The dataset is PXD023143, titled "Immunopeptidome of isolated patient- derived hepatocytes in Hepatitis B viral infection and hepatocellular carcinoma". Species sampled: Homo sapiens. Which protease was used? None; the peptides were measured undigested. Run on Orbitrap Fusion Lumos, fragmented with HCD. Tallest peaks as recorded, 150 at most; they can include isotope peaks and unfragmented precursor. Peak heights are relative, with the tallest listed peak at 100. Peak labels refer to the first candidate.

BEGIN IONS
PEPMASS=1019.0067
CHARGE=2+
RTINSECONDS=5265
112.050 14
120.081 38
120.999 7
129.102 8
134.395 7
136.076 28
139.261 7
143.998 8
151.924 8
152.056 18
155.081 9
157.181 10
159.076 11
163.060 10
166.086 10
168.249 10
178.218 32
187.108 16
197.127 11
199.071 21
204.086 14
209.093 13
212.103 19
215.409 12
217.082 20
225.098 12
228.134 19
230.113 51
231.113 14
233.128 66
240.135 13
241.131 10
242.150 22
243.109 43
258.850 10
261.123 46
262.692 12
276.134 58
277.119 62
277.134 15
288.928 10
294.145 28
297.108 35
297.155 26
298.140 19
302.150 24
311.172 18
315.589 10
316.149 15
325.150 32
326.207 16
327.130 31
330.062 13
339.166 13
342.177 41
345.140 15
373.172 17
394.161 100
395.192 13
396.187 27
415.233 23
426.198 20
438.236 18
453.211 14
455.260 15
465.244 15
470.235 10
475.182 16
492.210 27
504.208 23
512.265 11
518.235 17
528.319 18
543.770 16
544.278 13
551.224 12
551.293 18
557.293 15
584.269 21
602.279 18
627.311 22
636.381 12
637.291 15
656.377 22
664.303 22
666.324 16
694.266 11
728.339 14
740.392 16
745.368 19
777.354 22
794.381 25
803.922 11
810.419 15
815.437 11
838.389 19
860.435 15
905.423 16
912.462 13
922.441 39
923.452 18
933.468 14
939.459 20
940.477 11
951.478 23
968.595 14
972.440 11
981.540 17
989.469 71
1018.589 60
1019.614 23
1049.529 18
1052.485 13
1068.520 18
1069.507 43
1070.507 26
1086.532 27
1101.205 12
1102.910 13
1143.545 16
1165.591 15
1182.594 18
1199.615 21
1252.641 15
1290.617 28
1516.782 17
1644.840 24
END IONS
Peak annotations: y(1) at 166.086, y(2) at 294.145, y(3) at 395.192, y(8) at 838.389, y(9) at 951.478, b(2) at 243.109, b(3) at 342.177, b(4) at 455.260, b(8) at 939.459, b(9) at 1086.532, b(10) at 1199.615, y(2)-H2O at 276.134, y(2)-NH3 at 277.119, y(4)-H2O at 492.210, y(9)-H2O at 933.468, b(2)-H2O at 225.098, b(3)-NH3 at 325.150, b(4)-NH3 at 438.236, b(5)-H2O at 551.293, b(6)-NH3 at 666.324, b(7)-NH3 at 794.381, b(8)-NH3 at 922.441, b(9)-H2O at 1068.520, b(9)-NH3 at 1069.507, b(10)-NH3 at 1182.594, b(11)-H2O at 1252.641, AGT-H2O internal at 212.103, AGT internal at 230.113, LAG internal at 242.150, TVD-H2O internal at 298.140, TVD internal at 316.149, DTQ-H2O internal at 327.130, DTQ internal at 345.140, GTVD internal at 373.172, LNNQ internal at 470.235, NQQF internal at 518.235, Imm-F at 120.081, y(2)-H2O M+1 at 277.134, b(8)-NH3 M+1 at 923.452, b(9)-NH3 M+1 at 1070.507
Putative IDs: {"QNVLNNQQFLAGTVDTQF": 0.90}
Monoisotopic mass: 2035.9963 Da | Explained intensity: 38% | Backbone bonds with an ion: 9 of 17 | Observed mass: 2035.999 Da